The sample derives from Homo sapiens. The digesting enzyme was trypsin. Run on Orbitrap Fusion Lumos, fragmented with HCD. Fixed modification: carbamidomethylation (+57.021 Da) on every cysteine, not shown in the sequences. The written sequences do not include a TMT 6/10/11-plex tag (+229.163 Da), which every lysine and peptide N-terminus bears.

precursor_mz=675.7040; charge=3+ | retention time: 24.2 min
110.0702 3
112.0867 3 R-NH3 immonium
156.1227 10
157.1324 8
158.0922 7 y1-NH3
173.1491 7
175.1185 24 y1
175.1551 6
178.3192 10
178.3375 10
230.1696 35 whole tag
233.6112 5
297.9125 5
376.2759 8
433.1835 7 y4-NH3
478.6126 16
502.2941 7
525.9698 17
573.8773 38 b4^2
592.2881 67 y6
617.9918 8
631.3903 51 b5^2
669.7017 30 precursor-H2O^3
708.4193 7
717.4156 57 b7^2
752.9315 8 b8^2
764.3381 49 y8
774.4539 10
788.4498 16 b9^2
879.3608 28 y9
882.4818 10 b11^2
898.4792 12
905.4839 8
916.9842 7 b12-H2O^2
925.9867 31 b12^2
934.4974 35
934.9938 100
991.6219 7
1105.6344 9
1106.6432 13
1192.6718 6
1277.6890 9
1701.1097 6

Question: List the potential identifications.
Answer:
1) SKKDDGDAAMGSR (99%)

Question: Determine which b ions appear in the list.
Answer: b4, b5, b7, b8, b9, b11 and b12.